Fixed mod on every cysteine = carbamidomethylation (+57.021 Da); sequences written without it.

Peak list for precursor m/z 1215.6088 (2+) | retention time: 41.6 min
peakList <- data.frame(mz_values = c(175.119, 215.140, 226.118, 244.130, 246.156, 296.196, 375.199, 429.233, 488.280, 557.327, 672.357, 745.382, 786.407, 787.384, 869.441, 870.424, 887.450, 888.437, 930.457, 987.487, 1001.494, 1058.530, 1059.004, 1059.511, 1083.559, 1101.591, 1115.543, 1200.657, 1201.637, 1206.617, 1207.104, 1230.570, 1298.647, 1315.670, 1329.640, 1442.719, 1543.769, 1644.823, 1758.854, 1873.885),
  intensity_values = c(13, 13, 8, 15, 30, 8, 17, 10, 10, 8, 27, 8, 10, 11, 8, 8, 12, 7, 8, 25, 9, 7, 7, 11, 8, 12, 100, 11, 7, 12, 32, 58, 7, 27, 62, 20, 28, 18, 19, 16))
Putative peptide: ITVDKDNTTIVDGAGGQQEIEAR - 0.99
Modifications: none | Error: -0.1 ppm | Share of listed intensity explained: 95% | Protein match: Chaperonin GroEL 2 (groEL2, Q1D2S1) | Protein positions: 322-344
Peak identities:
175.12	y1
215.14	b2
244.13	internal DK
246.16	y2
296.20	b3-H2O
375.20	y3
429.23	b4
488.28	y4
557.33	b5
672.36	b6
745.38	y6
786.41	b7
869.44	b8-H2O
870.42	b8-NH3
887.45	b8
930.46	y8
987.49	y9
1001.49	y19(2+)
1058.53	y10
1059.00	y20(2+)
1059.51	y20(2+) iso1
1083.56	b10-H2O
1101.59	b10
1115.54	y11
1200.66	b11
1206.62	parent-H2O(2+)
1207.10	parent-NH3(2+)
1230.57	y12
1298.65	b12-NH3
1315.67	b12
1329.64	y13
1442.72	y14
1543.77	y15
1644.82	y16
1758.85	y17
1873.89	y18

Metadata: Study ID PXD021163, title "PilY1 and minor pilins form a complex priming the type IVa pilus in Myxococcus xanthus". The material is from Myxococcus xanthus DK 1622. Recorded for this sample: strain: DK1622 derivative. Cleavage enzyme: trypsin. Instrument = Q Exactive.